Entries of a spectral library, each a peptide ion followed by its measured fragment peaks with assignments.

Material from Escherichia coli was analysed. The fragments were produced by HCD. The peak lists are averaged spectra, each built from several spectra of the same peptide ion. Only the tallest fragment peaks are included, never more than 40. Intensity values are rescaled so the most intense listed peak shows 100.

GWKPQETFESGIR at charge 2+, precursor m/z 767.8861
129.101 70 | 129.113 5 <Imm-R> | 129.282 2 | 129.292 2 | 129.404 2 | 130.086 2
132.079 2 | 136.075 2 | 147.112 3 | 173.127 2 | 175.118 4 <y1> | 178.321 11
187.143 2 | 216.112 6 <a2> | 217.133 2 | 226.117 4 <int(PQ)> | 244.106 8 <b2> | 294.180 3
372.202 2 <b3> | 391.233 16 | 432.254 6 <y4> | 582.286 8 <y10++> | 637.333 2 <y11-H2O++> | 646.336 16 <y11++>
700.357 2 | 789.381 2 | 797.384 3 | 809.413 8 <y7> | 810.429 3 <y7 13C> | 828.405 2
852.922 2 | 901.424 2 | 901.945 2 | 910.437 14 | 911.951 3 | 938.458 8 <y8>
1066.520 4 <y9> | 1145.557 2 <y10-H2O> | 1146.554 3 <y10-NH3> | 1163.573 100 <y10>
Match confidence: confident